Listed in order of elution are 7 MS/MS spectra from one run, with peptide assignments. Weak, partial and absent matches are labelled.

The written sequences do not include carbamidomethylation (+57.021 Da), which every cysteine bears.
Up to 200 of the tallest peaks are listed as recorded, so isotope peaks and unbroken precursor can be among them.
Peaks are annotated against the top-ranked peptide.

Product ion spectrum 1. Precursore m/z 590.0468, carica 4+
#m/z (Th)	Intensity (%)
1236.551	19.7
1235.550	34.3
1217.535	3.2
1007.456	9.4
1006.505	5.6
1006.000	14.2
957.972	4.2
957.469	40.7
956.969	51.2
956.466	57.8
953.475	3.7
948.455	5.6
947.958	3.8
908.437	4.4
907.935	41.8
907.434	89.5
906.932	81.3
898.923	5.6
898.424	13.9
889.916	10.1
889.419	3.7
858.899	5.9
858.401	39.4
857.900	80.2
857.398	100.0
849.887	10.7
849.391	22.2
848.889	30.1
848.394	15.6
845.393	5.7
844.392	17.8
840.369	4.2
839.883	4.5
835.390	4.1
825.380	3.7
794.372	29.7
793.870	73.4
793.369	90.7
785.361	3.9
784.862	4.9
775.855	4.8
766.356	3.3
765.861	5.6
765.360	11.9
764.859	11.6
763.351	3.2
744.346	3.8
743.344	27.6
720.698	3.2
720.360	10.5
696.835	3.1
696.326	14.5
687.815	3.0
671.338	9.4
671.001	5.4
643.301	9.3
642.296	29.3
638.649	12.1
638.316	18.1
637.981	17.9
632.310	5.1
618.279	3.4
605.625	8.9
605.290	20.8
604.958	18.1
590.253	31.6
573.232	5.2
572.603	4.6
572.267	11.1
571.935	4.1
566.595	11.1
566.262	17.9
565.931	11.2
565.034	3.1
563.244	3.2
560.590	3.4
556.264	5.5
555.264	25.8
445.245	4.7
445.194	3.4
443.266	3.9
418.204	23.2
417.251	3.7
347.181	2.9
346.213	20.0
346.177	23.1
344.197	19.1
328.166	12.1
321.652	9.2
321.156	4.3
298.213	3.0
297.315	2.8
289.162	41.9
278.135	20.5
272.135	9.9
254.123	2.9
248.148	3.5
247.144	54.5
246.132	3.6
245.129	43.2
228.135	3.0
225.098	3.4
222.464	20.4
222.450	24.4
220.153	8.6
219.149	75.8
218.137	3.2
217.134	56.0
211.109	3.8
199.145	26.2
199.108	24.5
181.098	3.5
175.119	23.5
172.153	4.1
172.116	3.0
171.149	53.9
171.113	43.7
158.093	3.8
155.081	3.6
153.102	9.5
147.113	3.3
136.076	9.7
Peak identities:
ion	m/z
y14++	857.40
y13++	793.37
y15++ M+1	907.43
y15++	906.93
y14++ M+1	857.90
internal-FV-CO	219.15
y13++ M+1	793.87
y16++	956.47
internal-PF-CO	217.13
internal-FV	247.14
internal-VV-CO	171.15
y16++ M+1	956.97
a2	171.11
internal-PF	245.13
y2	289.16
y15++ M+2	907.94
y16++ M+2	957.47
y14++ M+2	858.40
y10	1235.55
y14-NH3++	848.89
y13++ M+2	794.37
y5	642.30
y6	743.34
internal-VV	199.15
y4	555.26
b2	199.11
y1	175.12
y3	418.20
b3	346.18
y14-NH3++ M+1	849.39
y15+++ M+1	605.29
y4++	278.14
internal-FVV	346.21
y10 M+1	1236.55
internal-PFV	344.20
y15+++	604.96
y16+++ M+1	638.32
y16+++	637.98
y7	844.39
y14-H2O++	848.39
y11++	696.33
y17++	1006.00
y15-NH3++	898.42
b3-H2O	328.17
y16+++ M+2	638.65
y12++ M+1	765.36
y12++	764.86
y14+++ M+1	572.27
y14-NH3++ M+2	849.89
y2-NH3	272.14
Y immonium	136.08
y17+++ M+1	671.34
y8	1007.46
y5 M+1	643.30
y5++	321.65
y15+++ M+2	605.63
internal-FV-CO M+1	220.15
y14++ M+3	858.90
y7 M+1	845.39
y15-NH3++ M+1	898.92
y12++ M+2	765.86
y16-NH3++ M+1	948.46
y17++ M+1	1006.51
y4 M+1	556.26
y17+++	671.00
y13-NH3++	784.86
b4	445.25
y14+++ M+2	572.60
y15++ M+3	908.44
y16++ M+3	957.97
y14+++	571.94
internal-VV-CO M+1	172.15
y13-NH3++ M+1	785.36
internal-PFVV	443.27
y1-NH3	158.09
y6 M+1	744.35
y16-NH3++	947.96
a4	417.25
internal-PF M+1	246.13
internal-FV M+1	248.15
b2-H2O	181.10
y10++	618.28
internal-SH	225.10
y12++ M+3	766.36
y10-H2O	1217.54
internal-PF-CO M+1	218.14
internal-VVV	298.21
internal-VQ	228.14
y11-NH3++	687.82
a2 M+1	172.12
b3 M+1	347.18
Sequences that fit:
  TPFVVVQGHRPMYTTSHENR isolated at M+1 0.99

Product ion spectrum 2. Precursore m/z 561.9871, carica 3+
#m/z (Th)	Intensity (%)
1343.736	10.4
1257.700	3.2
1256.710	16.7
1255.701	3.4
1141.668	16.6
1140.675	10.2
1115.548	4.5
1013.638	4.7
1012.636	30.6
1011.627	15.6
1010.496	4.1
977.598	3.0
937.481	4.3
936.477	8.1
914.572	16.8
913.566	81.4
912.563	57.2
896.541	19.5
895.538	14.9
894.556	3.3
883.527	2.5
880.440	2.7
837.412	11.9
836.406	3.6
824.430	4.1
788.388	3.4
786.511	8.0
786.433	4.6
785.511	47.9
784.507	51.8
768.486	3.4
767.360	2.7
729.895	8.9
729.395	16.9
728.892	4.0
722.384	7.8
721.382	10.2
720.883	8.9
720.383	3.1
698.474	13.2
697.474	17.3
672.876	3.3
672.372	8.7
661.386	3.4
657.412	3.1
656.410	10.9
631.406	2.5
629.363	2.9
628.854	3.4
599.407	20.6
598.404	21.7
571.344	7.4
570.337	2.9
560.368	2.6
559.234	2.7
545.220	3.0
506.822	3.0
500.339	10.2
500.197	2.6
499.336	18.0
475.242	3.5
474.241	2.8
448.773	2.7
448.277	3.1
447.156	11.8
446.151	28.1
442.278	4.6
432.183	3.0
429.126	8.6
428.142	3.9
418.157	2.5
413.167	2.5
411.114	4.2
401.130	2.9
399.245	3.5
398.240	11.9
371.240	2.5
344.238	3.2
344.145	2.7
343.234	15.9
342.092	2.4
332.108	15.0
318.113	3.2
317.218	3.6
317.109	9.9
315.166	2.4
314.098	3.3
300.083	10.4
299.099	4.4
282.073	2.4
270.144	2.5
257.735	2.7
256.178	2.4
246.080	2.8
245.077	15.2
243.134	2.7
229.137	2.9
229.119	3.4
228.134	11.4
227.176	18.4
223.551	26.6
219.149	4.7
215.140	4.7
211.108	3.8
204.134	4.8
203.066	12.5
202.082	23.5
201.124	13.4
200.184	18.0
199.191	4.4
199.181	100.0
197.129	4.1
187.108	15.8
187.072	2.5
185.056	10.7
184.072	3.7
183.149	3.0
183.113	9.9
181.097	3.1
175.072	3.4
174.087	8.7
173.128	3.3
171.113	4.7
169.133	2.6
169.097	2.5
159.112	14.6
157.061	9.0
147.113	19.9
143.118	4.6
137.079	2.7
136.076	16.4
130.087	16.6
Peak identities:
ion	m/z
b5	598.40
b5 M+1	599.41
y1	147.11
b4	499.34
b6	697.47
y1-NH3	130.09
Y immonium	136.08
b6 M+1	698.47
b7-NH3++	398.24
b4 M+1	500.34
y3++	204.13
b8++	442.28
Y immonium M+1	137.08
Sequences that fit:
  KRTIVVDATEYIFK isolated at M+1 0.50
  something unlisted 0.50

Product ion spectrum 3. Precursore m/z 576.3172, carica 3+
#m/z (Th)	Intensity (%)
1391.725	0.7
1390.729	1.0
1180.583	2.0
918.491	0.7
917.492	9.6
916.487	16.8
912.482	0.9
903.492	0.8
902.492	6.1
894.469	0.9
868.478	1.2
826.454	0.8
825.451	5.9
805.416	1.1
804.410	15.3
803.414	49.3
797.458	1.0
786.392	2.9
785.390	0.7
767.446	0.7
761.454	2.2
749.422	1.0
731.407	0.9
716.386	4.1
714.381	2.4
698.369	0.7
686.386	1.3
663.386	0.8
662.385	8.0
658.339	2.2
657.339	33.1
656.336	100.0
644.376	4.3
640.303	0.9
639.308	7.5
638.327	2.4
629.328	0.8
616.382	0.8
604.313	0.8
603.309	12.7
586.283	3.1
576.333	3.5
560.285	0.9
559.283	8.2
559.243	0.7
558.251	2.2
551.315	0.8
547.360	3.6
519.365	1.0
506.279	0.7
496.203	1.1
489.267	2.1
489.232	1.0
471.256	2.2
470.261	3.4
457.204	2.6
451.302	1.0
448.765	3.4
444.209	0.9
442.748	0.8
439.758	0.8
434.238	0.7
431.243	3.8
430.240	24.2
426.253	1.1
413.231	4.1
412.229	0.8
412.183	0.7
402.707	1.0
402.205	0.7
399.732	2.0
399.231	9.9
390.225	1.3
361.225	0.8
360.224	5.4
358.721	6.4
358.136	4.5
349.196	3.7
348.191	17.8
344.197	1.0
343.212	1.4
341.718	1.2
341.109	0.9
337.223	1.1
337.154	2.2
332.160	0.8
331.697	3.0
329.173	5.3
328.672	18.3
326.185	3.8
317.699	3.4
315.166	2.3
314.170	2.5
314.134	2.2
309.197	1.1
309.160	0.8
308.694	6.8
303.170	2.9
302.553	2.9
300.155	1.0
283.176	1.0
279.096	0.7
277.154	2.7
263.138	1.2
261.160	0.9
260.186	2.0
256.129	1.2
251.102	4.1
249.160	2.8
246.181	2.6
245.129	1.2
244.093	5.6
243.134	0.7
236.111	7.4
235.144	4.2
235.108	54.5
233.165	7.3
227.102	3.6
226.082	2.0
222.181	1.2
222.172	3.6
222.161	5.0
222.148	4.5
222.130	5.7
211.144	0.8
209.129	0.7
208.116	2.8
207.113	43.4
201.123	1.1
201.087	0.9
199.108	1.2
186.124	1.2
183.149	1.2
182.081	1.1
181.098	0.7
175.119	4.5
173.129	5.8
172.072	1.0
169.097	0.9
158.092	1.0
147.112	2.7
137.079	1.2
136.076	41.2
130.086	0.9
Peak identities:
ion	m/z
Y immonium	136.08
y5	603.31
b6	662.39
y8	902.49
b7	825.45
y3	360.22
internal-NEN	358.14
b6-H2O	644.38
y6	716.39
b7++	413.23
b5	547.36
y5-NH3	586.28
b6++	331.70
y7-NH3	786.39
y1	147.11
y2	246.18
internal-NENV	457.20
y11-H2O++	638.33
internal-SIN	315.17
y4-H2O	471.26
y4	489.27
y10	1180.58
Y immonium M+1	137.08
b3	337.22
y12	1390.73
a5	519.37
internal-PLDY	489.23
a7	797.46
y1-NH3	130.09
internal-SINE	444.21
y5 M+1	604.31
y8-H2O++	442.75
y8 M+1	903.49
b7 M+1	826.45
b6 M+1	663.39
y3 M+1	361.23
b9++	506.28
y12 M+1	1391.73
b4-NH3++	209.13
Sequences that fit:
  PPK(me)PLDYVSINENVK 0.85
  something unlisted 0.15

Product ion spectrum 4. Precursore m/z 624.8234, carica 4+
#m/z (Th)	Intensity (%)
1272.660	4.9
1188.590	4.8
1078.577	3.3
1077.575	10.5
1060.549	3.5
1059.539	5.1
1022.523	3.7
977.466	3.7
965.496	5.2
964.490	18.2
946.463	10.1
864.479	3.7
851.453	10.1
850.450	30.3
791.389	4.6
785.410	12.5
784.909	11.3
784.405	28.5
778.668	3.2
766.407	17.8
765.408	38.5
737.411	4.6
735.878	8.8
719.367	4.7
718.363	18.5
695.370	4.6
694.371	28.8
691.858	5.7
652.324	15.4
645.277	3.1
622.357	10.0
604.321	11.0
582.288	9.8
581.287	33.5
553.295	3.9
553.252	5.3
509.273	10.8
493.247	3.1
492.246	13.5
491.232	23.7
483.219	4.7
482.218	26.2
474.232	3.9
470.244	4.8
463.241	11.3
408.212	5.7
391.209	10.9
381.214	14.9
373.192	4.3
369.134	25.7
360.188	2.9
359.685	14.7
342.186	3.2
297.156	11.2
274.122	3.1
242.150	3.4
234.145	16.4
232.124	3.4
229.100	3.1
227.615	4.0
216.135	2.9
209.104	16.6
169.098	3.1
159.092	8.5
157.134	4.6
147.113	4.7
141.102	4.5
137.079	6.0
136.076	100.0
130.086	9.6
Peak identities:
ion	m/z
Y immonium	136.08
b7	765.41
b5	581.29
y7	850.45
b6	694.37
y14++	784.41
b4	482.22
b3	369.13
y8	964.49
b7 M+1	766.41
b2	209.10
y2	234.15
y3	381.21
y4-NH3	492.25
y14++ M+2	785.41
y14++ M+1	784.91
internal-PAQ	297.16
internal-PAQGHI	604.32
y4	509.27
y9	1077.58
y7 M+1	851.45
y5	622.36
b5 M+1	582.29
y1-NH3	130.09
y13++	735.88
Y immonium M+1	137.08
y8 M+1	965.50
internal-PMIQ	470.24
y1	147.11
b4 M+1	483.22
a7	737.41
b6 M+1	695.37
internal-PA-CO	141.10
internal-CLV	373.19
a5	553.30
y8-NH3++	474.23
internal-IQ	242.15
y9 M+1	1078.58
internal-PMI	342.19
internal-PM	229.10
y4-NH3 M+1	493.25
internal-PA	169.10
internal-CL	274.12
y2-H2O	216.14
Sequences that fit:
  AHCLVLAYPAQGHINPMIQFSK isolated at M+1 0.99

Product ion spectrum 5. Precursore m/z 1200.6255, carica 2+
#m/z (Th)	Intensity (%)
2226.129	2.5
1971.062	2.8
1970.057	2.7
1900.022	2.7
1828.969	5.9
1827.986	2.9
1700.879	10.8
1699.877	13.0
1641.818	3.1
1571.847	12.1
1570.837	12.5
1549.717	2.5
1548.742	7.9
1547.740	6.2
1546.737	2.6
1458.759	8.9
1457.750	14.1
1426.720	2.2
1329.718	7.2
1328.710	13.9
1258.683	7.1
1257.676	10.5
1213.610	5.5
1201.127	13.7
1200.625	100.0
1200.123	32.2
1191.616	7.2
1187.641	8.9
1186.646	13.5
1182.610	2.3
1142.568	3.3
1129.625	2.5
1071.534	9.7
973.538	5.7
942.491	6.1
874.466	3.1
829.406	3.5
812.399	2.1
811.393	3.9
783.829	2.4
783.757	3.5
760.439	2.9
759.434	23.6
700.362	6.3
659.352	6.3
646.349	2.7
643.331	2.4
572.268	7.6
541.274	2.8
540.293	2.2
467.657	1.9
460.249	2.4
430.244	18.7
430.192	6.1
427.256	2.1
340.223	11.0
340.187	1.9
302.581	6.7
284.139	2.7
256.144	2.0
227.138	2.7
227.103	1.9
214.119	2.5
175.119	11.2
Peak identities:
ion	m/z
p++ M+1	1200.63
p++	1200.12
y7	759.43
y15	1457.75
y14	1328.71
p++ M+2	1201.13
y12	1186.65
y17	1699.88
y16	1570.84
y16 M+1	1571.85
y1	175.12
y17 M+1	1700.88
y13	1257.68
b10	1071.53
y15 M+1	1458.76
y12 M+1	1187.64
b6	572.27
y14 M+1	1329.72
p-NH3++	1191.62
y13 M+1	1258.68
b7	700.36
b9	942.49
b4	430.19
y9	973.54
b12	1213.61
b8-H2O	811.39
b8	829.41
b11	1142.57
y8	874.47
y18	1827.99
y7 M+1	760.44
y20 M+1	1971.06
y6	646.35
y20	1970.06
y11	1129.63
internal-GGV	214.12
y4	460.25
b15	1426.72
internal-VVDL	427.26
b8-H2O M+1	812.40
Sequences that fit:
  KADDAAKELEAAGGVVDLSVGLDR isolated at M+1 0.99

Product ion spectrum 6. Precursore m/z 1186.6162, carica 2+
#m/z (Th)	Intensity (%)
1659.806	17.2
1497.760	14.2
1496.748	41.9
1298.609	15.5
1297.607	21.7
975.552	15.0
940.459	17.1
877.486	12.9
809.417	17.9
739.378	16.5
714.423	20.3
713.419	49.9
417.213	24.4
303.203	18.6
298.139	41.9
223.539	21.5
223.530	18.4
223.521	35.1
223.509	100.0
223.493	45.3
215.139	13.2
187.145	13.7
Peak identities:
ion	m/z
y7	713.42
internal-PAE	298.14
b12	1297.61
y7 M+1	714.42
y3	303.20
b8	809.42
b9	940.46
b14-H2O++	739.38
b12 M+1	1298.61
y9	975.55
a2	187.15
b2	215.14
Sequences that fit:
  TLTAVHDAMLEDVVYPAEIVGK isolated at M+1 0.90

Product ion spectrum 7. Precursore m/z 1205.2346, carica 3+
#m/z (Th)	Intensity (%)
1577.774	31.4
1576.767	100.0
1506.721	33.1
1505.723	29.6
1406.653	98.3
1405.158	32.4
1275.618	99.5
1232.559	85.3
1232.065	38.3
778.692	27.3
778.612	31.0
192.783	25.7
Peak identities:
ion	m/z
y14	1576.77
y11	1275.62
y12	1406.65
y22++ M+1	1232.56
y22++	1232.07
y13 M+1	1506.72
y25++	1405.16
y14 M+1	1577.77
y13	1505.72
Sequences that fit:
  GKGM(ox)VDSLFQAPMEAGTHYAVMSSYEYLSTGLR isolated at M+1 0.60
  something unlisted 0.40

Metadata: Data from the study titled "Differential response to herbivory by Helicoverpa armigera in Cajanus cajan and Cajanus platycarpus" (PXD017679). The biological source of the sample is Cajanus cajan. Conditions of this sample: material: leaf. The digest was prepared with trypsin. Mass spectrometer: Q Exactive HF.